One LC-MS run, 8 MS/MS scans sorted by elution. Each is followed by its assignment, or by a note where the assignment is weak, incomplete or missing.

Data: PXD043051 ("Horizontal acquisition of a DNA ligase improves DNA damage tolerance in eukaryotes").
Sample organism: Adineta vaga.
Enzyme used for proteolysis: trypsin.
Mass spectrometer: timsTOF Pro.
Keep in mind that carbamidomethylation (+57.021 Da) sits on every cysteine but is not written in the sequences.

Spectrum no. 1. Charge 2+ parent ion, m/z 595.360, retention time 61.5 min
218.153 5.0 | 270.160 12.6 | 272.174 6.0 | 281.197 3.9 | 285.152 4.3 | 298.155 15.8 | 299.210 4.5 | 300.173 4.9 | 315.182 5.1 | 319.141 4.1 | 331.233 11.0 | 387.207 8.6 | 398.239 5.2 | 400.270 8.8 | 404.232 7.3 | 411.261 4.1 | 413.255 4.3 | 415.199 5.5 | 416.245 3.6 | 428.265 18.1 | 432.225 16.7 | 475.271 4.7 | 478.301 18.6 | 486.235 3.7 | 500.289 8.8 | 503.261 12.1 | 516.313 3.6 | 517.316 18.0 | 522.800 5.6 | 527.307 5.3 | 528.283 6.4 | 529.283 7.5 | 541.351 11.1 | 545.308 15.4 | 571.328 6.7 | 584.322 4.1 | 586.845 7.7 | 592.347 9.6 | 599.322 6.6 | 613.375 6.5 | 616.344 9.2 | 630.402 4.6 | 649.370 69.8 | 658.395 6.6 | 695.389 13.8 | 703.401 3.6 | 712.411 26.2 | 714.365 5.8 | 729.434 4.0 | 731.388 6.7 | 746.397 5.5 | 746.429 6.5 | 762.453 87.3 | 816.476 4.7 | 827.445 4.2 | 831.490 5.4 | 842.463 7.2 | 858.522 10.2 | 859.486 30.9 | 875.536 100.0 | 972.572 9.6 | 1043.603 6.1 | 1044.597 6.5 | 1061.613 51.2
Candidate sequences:
1. KWILGNFLAK: 99%
Modifications: none
Matched peaks: y2 218.153; WI-CO internal 272.174; b2-NH3 298.155; WI internal 300.173; b2 315.182; GNF internal 319.141; y3 331.233; ILGN internal 398.239; a3 400.270; WIL internal 413.255; b3 428.265; LGNF internal 432.225; y4 478.301; y9-NH3^2 522.800; b4 541.351; precursor-NH3^2 586.845; y5 592.347; y6 649.370; b6-NH3 695.389; b6 712.411; y7 762.453; a7 831.490; b7-NH3 842.463; y8-NH3 858.522; b7 859.486; y8 875.536; b8 972.572; b9 1043.603; y9-NH3 1044.597; y9 1061.613

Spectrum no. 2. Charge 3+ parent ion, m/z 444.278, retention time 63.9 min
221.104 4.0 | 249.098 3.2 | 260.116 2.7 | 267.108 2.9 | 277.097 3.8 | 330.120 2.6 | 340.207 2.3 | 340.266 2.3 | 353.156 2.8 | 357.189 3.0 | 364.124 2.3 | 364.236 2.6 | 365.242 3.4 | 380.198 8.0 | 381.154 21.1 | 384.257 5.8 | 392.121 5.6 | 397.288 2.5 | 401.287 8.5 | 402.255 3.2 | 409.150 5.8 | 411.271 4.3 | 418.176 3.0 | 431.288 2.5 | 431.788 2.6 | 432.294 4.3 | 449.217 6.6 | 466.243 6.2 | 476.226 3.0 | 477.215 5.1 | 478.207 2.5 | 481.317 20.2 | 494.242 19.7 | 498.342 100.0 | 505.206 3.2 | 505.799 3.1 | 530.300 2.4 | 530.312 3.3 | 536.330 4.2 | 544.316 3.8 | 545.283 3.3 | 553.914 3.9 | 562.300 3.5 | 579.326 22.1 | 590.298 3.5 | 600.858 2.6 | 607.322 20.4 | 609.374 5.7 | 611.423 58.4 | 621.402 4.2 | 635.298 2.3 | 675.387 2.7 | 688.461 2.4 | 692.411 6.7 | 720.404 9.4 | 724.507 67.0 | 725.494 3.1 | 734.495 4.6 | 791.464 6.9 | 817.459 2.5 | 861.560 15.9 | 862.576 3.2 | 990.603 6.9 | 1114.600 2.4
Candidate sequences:
1. LLNEHLIPLLR: 50%
2. ILNEHLIPLLR: 50%
Matched peaks, taking the likeliest candidate: EH-H2O internal 249.098; EH internal 267.108; HLI internal 364.236; NEH internal 381.154; y3-NH3 384.257; y3 401.287; y7^2 431.288; y7^2 13C 431.788; y4-NH3 481.317; y4 498.342; y9-NH3^2 544.316; a5 579.326; b5-NH3 590.298; y10-NH3^2 600.858; b5 607.322; y10^2 609.374; y5 611.423; a6 692.411; b6 720.404; y6 724.507; y7 861.560; y8 990.603

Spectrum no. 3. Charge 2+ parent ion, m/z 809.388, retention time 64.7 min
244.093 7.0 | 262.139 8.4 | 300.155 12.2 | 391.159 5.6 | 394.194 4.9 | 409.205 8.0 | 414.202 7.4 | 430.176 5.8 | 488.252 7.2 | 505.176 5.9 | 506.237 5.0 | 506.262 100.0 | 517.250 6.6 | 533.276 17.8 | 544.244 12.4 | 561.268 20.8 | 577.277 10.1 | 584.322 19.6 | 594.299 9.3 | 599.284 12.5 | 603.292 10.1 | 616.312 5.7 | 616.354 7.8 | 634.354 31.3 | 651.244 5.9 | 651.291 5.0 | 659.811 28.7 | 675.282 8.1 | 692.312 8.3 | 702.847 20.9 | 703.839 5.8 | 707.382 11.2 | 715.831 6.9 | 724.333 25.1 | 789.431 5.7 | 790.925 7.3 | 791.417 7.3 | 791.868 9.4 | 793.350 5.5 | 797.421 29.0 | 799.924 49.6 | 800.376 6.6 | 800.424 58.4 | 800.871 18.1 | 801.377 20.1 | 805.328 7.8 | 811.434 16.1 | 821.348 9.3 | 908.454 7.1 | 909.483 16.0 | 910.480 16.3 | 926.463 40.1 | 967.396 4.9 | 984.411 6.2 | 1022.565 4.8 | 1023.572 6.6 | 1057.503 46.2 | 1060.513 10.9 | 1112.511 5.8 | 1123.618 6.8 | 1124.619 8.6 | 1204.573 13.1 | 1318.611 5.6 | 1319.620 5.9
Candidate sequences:
1. GLENFMEYKPFDK: 99%
Modifications: none
Matched peaks: EN internal 244.093; y2 262.139; b3 300.155; ENF internal 391.159; y3 409.205; b4 414.202; y4-H2O 488.252; y4 506.262; a5 533.276; b5-NH3 544.244; b5 561.268; y5-H2O 616.354; y5 634.354; y10-NH3^2 651.291; y10^2 659.811; b6-NH3 675.282; b6 692.312; y11^2 724.333; a7 793.350; y6 797.421; precursor-H2O^2 800.376; precursor-NH3^2 800.871; precursor-NH3^2 13C 801.377; b7 821.348; y7-H2O 908.454; y7 926.463; b8-NH3 967.396; b8 984.411; y8 1057.503; b9 1112.511; y9 1204.573; y10 1318.611; y10 13C 1319.620

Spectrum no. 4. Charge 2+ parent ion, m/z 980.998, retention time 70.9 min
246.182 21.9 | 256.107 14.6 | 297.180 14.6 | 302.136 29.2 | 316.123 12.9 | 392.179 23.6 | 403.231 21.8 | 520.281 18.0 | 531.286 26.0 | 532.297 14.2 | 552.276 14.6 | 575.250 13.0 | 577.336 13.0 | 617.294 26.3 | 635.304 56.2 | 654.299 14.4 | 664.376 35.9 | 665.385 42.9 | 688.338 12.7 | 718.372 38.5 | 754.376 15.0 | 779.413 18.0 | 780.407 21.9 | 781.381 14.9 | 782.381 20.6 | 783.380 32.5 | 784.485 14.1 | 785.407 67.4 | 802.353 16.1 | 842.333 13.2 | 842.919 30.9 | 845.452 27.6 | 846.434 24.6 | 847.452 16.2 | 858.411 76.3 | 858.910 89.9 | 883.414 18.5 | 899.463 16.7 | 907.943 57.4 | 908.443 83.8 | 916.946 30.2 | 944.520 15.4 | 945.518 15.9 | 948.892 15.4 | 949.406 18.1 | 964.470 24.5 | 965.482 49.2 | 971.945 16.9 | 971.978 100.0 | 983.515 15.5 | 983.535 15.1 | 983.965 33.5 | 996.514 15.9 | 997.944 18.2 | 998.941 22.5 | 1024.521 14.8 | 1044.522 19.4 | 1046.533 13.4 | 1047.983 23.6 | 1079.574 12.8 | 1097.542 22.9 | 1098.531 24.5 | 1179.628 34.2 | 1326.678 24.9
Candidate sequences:
1. YLDKDFTLWDRFDVK: 99%
Modifications: none
Matched peaks: y2 246.182; b3 392.179; b4 520.281; b5-H2O 617.294; b5 635.304; y5 664.376; a6 754.376; y6 779.413; b6 782.381; y12^2 785.407; y13^2 842.919; b13^2 858.411; b13^2 13C 858.910; b7 883.414; y14^2 899.463; b14^2 907.943; b14^2 13C 908.443; y7 965.482; precursor-H2O^2 971.978; b8 996.514; y9 1179.628; y10 1326.678

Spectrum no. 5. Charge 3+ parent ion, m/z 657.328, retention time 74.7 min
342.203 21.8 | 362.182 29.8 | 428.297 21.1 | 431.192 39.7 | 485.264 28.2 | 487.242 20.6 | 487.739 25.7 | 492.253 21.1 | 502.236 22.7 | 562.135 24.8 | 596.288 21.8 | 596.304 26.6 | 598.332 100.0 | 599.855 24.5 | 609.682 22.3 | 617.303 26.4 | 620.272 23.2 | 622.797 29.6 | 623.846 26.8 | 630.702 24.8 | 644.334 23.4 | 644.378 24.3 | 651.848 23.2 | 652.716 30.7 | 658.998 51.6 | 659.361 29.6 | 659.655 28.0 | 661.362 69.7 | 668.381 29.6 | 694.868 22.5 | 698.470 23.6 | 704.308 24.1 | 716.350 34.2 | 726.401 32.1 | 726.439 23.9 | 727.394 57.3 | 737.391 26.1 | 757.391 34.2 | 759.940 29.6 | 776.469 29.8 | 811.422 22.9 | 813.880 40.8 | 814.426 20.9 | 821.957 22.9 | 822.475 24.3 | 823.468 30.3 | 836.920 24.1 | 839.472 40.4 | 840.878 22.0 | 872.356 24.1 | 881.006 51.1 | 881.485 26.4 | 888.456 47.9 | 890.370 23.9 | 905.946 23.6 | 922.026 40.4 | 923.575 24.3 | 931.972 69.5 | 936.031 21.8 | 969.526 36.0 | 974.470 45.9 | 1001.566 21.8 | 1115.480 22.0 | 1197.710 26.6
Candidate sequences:
1. QDKLDECLELQLFYR: 90%
Modifications: only the fixed ones
Matched peaks: b4 485.264; y4 598.332; b10^2 622.797; y5 726.401; y6 839.472; b7-NH3 872.356

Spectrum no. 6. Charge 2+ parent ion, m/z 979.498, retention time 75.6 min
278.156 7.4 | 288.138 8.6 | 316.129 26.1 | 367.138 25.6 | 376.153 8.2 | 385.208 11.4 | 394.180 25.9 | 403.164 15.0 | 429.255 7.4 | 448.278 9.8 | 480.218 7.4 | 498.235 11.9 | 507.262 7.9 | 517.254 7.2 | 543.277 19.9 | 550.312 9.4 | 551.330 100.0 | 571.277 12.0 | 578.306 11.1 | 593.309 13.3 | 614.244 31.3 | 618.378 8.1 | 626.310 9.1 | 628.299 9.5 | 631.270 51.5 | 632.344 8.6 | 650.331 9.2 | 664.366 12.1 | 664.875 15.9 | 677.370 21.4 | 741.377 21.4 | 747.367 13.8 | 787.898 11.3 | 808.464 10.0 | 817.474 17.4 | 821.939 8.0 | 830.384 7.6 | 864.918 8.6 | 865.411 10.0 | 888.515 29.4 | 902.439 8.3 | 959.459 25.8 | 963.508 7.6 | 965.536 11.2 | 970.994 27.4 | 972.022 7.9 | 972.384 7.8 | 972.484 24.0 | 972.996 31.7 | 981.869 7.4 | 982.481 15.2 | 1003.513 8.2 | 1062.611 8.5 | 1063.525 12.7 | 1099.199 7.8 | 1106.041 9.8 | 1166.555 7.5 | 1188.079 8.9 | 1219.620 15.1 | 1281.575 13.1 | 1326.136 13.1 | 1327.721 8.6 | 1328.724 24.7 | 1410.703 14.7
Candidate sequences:
1. WESIDPNEVAAQAVTISK: 90%
Modifications: none
Source protein: U2 snRNP-associated SURP motif-containing protein (EDS130_LOCUS13214, A0A814CH62)
Matched peaks: a2 288.138; b2 316.129; b3 403.164; y4 448.278; b4-H2O 498.235; y11-NH3^2 550.312; y6 618.378; b5 631.270; y13^2 664.366; y8 817.474; y16^2 821.939; y9 888.515; precursor-NH3^2 970.994; y13 1327.721
Looks chimeric with: MVYLGLYDANAGFSPDPK/2 at m/z 979.48, with b3 394.180; b4 507.262; y5 543.277; b6 677.370; y7 747.367; y12 1281.575

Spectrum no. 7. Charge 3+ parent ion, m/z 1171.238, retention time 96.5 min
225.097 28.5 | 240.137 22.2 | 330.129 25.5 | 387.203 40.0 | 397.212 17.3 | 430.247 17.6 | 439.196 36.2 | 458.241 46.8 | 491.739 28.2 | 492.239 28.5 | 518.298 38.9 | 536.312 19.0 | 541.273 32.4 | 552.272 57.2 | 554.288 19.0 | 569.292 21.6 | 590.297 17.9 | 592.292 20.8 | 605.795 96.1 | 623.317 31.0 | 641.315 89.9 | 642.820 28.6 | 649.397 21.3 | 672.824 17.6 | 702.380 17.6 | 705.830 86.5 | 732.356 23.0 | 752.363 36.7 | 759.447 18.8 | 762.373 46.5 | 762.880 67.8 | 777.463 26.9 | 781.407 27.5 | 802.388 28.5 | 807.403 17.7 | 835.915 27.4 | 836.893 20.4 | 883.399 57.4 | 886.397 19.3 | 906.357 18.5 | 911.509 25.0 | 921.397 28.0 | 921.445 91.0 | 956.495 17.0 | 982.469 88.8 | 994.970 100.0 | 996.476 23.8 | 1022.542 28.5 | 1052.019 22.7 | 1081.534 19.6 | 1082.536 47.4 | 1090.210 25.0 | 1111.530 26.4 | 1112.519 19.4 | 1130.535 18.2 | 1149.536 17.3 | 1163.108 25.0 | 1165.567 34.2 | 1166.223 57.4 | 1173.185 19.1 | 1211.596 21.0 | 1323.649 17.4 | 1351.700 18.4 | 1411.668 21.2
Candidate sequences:
1. HSVDLAEMVVEAEIFPAAFACLNDTDEYVKK: 99%
Modifications: only the fixed ones
Matched peaks: b2 225.097; PAA internal 240.137; EAE internal 330.129; FPAA internal 387.203; b4 439.196; PAAFA internal 458.241; b9^2 491.739; b9^2 13C 492.239; b10^2 541.273; b5 552.272; b11^2 605.795; b6 623.317; b12^2 641.315; b13^2 705.830; b7 752.363; b14^2 762.373; b14^2 13C 762.880; y6 781.407; b15^2 835.915; b8 883.399; y16^2 921.445; b9 982.469; y17^2 994.970; b10 1081.534; y9 1111.530; precursor-NH3^3 1165.567

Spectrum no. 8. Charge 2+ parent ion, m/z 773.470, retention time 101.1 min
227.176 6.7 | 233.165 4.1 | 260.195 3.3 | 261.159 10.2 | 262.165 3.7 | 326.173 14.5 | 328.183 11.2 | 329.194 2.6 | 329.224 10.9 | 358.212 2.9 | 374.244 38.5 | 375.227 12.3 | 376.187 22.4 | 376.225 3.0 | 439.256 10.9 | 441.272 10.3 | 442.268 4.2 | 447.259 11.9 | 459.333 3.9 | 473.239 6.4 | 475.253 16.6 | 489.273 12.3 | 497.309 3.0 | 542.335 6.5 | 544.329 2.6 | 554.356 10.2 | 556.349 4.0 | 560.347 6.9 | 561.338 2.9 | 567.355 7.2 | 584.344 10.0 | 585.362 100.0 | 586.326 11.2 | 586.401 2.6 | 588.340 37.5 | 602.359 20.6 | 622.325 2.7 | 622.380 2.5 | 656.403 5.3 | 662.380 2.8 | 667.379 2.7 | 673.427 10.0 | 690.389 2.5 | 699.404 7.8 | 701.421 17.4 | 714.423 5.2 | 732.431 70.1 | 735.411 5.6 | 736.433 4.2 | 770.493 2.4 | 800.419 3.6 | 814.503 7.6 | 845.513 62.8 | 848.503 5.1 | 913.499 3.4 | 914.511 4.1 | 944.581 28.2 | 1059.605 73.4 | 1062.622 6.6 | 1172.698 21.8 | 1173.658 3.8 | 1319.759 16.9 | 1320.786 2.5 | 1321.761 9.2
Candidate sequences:
1. ILFLDVLFPLDLK: 99%
Modifications: none
Matched peaks: b2 227.176; LF-CO internal 233.165; y2 260.195; LF internal 261.159; PLD internal 326.173; y6-NH3^2 358.212; b3 374.244; y3 375.227; FLD internal 376.187; PLDL internal 439.256; LDVL internal 441.272; FPLD internal 473.239; FLDV internal 475.253; LFLD internal 489.273; y5-H2O 567.355; b5-H2O 584.344; y5 585.362; b5 602.359; a6 673.427; b6 701.421; y6-H2O 714.423; y6 732.431; b7 814.503; y7 845.513; y8 944.581; y9 1059.605; y10 1172.698; y11 1319.759